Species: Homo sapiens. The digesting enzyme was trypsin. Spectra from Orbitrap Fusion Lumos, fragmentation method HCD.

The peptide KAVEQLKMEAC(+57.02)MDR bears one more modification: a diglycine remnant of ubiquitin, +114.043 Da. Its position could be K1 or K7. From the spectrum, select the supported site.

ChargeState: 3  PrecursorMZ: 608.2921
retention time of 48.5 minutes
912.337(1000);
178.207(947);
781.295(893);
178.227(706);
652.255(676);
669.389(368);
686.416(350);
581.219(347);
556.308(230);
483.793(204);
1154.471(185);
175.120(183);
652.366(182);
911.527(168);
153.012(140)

K7, not K1, is consistent with b5 at 556.308, b6 at 669.389 and y8 at 1154.471. KAVEQLK(+114.04)MEAC(+57.02)MDR, with K7 as the site.

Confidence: almost certain
Fragment matches: y1 175.120; b5 556.308; y4 581.219; y5 652.255; b6-NH3 652.366; b6 669.389; y6 781.295; b7 911.527; y7 912.337; y8 1154.471